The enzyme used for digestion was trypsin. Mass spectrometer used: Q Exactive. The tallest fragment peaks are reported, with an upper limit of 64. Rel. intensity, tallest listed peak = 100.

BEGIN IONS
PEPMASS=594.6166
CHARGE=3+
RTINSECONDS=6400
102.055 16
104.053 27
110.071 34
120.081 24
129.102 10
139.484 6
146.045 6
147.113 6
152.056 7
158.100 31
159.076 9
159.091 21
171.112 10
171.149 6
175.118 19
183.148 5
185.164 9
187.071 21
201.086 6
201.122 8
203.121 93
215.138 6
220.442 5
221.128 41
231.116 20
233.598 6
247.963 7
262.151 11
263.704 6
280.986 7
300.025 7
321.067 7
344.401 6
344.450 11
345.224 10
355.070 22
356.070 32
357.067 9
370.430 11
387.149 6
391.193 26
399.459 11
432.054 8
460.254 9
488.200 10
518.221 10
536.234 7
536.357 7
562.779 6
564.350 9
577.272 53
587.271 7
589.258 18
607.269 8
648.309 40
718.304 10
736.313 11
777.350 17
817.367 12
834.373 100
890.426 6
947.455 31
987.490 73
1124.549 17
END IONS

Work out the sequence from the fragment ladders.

The precursor sits at m/z 594.6166 with charge 3+, so the neutral mass is 1780.828 Da.

y series, read from the C-terminus, starting from water plus a proton (19.018):
y1 175.118: +156.100 = R
y2 262.151: +87.033 = S
y3 391.193: +129.042 = E
y4 577.272: +186.079 = W
y5 648.309: +71.037 = A
y6 777.350: +129.041 = E
y7 834.373: +57.023 = G
y8 947.455: +113.082 = L/I
Gap between the last y ion and the whole peptide (MH+): 834.38 = a gap of unknown composition

b ladder (N-terminus first), start = proton (1.007):
b(n) 536.234: +535.227 = a gap of unknown composition
b(n) 607.269: +71.035 = A
b(n) 736.313: +129.044 = E

Between the cleavages of b 736.313 and y 947.455, by the precursor mass: 99.07 = V

The steps fix [535.227 Da]AEVLGEAWESR, where a mass stands for residues that they leave open. Read L as L or I.

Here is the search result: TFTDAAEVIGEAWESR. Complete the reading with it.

TFTDA accounts for the 535.227 gap (calc. 535.228).
Total: 1780.827 Da calculated, 1780.828 Da from the precursor.

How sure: near certain, 99%
Ion assignments: 102.055 is imm. E, 120.081 is imm. F, 159.076 is int DA-CO, 159.091 is imm. W, 171.112 is int IG, 175.118 is y1, 187.071 is int DA, 201.086 is int AE, 221.128 is a2, 262.151 is y2, 387.149 is int DAAE, 391.193 is y3, 518.221 is b5-H2O, 536.234 is b5, 577.272 is y4, 589.258 is b6-H2O, 607.269 is b6, 648.309 is y5, 718.304 is b7-H2O, 736.313 is b7, 777.350 is y6, 817.367 is b8-H2O, 834.373 is y7, 947.455 is y8
Likely also present: MVVTLIHPIAMDDGLR (3+), giving 231.116 is b2, 345.224 is y3, 460.254 is y4, 987.490 is y9, 1124.549 is y10